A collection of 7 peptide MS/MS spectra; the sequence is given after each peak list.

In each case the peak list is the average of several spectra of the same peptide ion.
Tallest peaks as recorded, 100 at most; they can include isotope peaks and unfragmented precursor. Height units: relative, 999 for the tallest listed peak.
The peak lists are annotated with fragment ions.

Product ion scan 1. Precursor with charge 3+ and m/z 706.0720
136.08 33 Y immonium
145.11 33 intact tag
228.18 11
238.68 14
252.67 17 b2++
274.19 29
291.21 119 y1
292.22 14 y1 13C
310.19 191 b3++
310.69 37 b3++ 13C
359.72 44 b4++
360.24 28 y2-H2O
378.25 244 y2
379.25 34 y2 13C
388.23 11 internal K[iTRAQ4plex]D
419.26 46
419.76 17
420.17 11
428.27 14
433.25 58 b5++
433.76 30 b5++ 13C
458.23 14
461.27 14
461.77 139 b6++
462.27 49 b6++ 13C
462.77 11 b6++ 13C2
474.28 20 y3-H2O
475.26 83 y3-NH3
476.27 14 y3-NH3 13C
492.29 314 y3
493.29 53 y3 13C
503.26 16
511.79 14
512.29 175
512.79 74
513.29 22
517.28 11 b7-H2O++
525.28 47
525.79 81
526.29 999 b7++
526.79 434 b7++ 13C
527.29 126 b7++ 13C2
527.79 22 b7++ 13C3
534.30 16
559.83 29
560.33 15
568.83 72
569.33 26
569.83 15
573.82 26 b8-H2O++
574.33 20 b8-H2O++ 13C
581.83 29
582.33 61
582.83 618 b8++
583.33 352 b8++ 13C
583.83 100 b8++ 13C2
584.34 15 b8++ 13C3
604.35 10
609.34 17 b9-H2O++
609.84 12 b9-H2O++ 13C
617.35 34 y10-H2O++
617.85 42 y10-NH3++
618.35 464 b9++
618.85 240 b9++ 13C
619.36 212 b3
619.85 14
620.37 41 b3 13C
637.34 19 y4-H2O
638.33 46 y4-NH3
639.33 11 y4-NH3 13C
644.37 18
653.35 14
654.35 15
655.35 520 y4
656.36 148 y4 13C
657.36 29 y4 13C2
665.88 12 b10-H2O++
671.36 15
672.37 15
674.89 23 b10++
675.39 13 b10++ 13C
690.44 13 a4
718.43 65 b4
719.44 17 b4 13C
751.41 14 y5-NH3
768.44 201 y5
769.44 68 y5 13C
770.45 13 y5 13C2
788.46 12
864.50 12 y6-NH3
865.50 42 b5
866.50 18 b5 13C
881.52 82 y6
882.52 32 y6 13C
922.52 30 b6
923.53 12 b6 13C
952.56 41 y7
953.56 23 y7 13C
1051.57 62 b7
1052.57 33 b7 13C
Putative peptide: [iTRAQ4plex]-SK[iTRAQ4plex]DVFGELALLYNSK[iTRAQ4plex] (prob. 0.99)
Calculated monoisotopic mass: 2115.1941 Da
Intensity explained: 88%
Bonds covered: 13 of 14
Order not shown by the fragments: S1-K2

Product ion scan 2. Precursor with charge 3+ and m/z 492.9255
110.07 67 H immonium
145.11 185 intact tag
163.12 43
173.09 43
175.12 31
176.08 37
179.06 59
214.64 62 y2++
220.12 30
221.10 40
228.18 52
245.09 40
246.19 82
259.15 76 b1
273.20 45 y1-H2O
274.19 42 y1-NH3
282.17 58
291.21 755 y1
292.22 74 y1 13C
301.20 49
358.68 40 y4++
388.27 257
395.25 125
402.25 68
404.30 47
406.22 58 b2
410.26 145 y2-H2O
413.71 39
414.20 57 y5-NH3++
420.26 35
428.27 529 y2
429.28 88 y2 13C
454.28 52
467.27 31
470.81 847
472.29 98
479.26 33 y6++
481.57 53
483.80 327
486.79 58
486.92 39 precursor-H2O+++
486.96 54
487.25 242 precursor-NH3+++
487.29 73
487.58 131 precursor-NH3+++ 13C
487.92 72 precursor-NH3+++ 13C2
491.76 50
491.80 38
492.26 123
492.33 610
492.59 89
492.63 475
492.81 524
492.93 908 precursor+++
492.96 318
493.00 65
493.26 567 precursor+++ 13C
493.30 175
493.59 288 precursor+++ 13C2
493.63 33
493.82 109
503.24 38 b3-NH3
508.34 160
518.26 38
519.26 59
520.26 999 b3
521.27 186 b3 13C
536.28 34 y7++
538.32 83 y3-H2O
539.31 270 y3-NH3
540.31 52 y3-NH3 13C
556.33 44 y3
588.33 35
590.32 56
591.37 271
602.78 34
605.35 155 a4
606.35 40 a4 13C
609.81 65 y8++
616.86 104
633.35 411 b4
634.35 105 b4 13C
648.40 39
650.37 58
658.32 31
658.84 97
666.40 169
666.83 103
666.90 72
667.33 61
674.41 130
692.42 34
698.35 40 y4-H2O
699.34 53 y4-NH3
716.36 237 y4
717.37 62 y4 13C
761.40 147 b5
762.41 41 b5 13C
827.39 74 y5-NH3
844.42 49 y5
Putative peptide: [iTRAQ4plex]-NFNIQC[Carbamidomethyl]QHK[iTRAQ4plex] (prob. 0.99)
Calculated monoisotopic mass: 1475.7547 Da
Intensity explained: 53%
Bonds covered: 8 of 8
Order not shown by the fragments: none

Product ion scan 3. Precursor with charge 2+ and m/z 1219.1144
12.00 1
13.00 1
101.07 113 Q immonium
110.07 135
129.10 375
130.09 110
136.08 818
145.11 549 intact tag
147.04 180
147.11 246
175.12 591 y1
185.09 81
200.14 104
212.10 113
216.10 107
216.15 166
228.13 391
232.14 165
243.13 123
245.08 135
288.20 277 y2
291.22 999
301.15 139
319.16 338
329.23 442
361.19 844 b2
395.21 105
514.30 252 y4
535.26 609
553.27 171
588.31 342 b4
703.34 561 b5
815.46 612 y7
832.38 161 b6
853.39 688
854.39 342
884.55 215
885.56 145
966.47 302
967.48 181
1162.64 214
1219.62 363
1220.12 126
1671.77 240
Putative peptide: [iTRAQ4plex]-TDVQDETNISFIDSLTPELR (prob. 0.90)
Calculated monoisotopic mass: 2436.2142 Da
Intensity explained: 33%
Bonds covered: 8 of 19
Order not shown by the fragments: T1-D2, V3-Q4, T7-D13, S14-T16, P17-E18

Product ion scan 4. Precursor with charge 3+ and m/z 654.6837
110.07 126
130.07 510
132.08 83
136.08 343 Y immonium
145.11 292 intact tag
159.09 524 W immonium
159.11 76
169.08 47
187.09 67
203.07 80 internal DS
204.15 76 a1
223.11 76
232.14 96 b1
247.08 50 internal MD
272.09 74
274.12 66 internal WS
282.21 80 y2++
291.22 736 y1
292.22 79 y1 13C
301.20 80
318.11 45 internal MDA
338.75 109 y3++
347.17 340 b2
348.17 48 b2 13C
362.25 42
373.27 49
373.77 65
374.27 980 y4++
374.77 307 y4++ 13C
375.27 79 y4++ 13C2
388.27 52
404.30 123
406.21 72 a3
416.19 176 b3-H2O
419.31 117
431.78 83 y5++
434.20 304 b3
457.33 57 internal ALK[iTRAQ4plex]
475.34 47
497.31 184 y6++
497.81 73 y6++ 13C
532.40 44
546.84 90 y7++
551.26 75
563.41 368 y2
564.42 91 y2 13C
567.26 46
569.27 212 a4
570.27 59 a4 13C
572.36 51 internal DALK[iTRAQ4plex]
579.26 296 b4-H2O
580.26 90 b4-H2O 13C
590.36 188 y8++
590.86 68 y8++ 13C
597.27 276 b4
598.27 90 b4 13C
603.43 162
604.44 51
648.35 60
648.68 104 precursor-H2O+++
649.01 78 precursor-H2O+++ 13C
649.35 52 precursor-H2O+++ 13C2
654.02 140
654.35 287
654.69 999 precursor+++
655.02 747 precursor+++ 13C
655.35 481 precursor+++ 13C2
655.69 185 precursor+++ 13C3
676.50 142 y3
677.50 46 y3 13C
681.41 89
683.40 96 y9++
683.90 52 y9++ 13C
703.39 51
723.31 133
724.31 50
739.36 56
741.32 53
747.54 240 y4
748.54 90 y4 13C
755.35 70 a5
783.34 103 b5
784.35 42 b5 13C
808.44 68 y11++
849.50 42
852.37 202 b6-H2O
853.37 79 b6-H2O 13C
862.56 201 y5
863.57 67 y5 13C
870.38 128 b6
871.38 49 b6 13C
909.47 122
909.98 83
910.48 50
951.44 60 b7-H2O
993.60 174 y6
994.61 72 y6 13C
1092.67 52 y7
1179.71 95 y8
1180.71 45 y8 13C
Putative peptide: [iTRAQ4plex]-SDSYWSVMDALK[iTRAQ4plex]K[iTRAQ4plex] (prob. 0.99)
Calculated monoisotopic mass: 1961.0294 Da
Intensity explained: 79%
Bonds covered: 12 of 12
Order not shown by the fragments: none

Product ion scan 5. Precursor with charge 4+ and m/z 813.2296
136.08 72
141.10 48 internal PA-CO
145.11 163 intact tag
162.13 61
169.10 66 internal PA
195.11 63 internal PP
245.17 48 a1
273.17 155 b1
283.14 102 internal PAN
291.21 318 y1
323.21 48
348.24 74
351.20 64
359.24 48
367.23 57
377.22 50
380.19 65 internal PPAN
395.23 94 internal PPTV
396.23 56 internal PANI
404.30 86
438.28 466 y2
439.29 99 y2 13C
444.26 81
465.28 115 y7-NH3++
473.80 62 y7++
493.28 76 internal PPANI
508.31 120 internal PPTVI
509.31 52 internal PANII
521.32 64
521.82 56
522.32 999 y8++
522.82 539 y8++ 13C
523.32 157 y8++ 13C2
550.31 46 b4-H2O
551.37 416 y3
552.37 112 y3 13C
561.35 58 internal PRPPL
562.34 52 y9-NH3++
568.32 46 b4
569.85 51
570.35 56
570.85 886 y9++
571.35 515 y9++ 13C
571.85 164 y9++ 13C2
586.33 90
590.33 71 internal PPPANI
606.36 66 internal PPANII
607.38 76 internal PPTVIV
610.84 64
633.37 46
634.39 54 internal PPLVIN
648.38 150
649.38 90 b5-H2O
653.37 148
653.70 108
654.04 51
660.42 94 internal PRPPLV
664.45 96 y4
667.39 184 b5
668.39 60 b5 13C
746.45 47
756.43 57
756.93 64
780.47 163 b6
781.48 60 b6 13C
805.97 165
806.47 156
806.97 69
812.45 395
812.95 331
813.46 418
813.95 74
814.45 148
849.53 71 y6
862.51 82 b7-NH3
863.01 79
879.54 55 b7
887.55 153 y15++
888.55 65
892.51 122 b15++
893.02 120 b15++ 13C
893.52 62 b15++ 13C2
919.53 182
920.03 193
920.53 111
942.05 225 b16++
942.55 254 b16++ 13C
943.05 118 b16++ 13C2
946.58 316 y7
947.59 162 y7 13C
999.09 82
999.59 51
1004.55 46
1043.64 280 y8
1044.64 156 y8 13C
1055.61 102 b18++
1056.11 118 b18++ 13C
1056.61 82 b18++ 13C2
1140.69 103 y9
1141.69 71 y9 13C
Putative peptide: [iTRAQ4plex]-QPPTVIVTNEPRPPLVINPPPANIIFK[iTRAQ4plex] (prob. 0.99)
Calculated monoisotopic mass: 3248.8893 Da
Intensity explained: 70%
Bonds covered: 16 of 26
Order not shown by the fragments: P2-T4, T8-R12, P13-L15, I17-N18, A22-N23

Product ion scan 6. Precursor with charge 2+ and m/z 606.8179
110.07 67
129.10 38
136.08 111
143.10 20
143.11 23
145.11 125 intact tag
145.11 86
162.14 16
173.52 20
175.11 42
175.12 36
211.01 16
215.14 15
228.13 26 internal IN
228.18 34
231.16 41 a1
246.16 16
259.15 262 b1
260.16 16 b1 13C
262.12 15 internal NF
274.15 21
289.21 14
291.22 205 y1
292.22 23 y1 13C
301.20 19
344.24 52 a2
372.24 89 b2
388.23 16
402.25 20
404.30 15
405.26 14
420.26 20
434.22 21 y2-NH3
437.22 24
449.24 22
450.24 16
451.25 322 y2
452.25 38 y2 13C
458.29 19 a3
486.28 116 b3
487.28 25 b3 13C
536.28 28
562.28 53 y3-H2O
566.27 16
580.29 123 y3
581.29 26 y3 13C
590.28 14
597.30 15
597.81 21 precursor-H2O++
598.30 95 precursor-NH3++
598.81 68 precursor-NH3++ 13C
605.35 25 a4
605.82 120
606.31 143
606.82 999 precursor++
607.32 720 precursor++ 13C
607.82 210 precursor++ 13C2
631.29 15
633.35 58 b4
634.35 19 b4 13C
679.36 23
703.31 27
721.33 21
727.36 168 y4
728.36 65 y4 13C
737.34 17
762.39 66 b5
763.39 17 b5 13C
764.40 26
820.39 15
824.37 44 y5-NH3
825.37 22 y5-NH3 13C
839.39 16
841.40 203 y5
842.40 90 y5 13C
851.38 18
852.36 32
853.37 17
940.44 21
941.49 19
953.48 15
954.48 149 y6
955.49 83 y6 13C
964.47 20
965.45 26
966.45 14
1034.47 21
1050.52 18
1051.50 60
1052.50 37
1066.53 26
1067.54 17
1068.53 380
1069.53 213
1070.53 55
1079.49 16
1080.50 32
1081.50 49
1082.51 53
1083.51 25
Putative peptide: [iTRAQ4plex]-NINFEC[Carbamidomethyl]K[iTRAQ4plex] (prob. 0.99)
Calculated monoisotopic mass: 1211.6212 Da
Intensity explained: 66%
Bonds covered: 6 of 6
Order not shown by the fragments: none

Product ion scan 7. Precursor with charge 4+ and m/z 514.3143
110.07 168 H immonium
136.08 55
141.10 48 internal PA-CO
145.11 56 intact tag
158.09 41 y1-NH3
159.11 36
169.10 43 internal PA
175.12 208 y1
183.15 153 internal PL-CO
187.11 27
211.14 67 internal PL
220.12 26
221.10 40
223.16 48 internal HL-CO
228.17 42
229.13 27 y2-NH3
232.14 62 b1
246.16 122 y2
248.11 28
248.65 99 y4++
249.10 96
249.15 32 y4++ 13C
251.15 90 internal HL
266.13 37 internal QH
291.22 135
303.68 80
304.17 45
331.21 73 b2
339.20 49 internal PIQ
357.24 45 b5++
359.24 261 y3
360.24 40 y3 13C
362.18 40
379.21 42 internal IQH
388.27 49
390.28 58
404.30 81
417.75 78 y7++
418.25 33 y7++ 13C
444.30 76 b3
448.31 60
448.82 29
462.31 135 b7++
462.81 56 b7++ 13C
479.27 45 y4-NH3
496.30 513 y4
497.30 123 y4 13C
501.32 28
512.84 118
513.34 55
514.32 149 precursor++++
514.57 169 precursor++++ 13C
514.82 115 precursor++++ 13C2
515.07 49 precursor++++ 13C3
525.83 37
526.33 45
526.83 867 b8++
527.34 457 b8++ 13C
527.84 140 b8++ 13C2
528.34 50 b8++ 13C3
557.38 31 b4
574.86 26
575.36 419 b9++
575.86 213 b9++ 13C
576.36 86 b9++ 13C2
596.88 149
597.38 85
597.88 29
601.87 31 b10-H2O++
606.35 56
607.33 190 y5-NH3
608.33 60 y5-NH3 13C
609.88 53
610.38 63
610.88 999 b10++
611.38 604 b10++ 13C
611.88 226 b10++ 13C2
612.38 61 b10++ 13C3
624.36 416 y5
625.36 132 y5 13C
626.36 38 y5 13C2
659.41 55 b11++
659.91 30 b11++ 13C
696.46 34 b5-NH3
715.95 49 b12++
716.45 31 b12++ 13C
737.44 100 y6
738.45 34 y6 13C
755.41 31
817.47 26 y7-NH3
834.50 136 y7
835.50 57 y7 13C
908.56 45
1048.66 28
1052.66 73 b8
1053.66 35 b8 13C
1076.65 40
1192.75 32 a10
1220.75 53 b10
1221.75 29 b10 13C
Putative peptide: [iTRAQ4plex]-SVILRPLEPAPIQHLAR (prob. 0.99)
Calculated monoisotopic mass: 2053.2282 Da
Intensity explained: 83%
Bonds covered: 15 of 16
Order not shown by the fragments: P6-L7

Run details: Species of origin: Plasmodium falciparum. Acquired with HCD fragmentation.